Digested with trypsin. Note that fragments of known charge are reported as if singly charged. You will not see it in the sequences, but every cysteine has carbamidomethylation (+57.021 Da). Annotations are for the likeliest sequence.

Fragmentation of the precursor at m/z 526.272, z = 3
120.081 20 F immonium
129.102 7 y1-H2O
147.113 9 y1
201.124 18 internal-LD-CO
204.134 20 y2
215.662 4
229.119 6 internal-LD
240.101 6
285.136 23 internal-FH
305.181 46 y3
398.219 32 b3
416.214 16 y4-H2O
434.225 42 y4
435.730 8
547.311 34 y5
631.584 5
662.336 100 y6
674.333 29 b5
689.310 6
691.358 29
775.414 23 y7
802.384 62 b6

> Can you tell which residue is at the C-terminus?
That is lysine (K).

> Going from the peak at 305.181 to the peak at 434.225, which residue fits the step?
The residue matching the gap of 129.044 is glutamate (E), residue mass 129.043.

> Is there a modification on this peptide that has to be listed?
No, nothing to report.

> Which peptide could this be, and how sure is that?
LFHFEQLDLETGK (very high, 99%)

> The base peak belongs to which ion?
m/z 662.336, ion y6, the last 6 residues (DLETGK), charge 1+.

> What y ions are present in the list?
y1, y2, y3, y4, y5, y6 and y7.

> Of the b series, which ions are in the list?
b3, b5 and b6.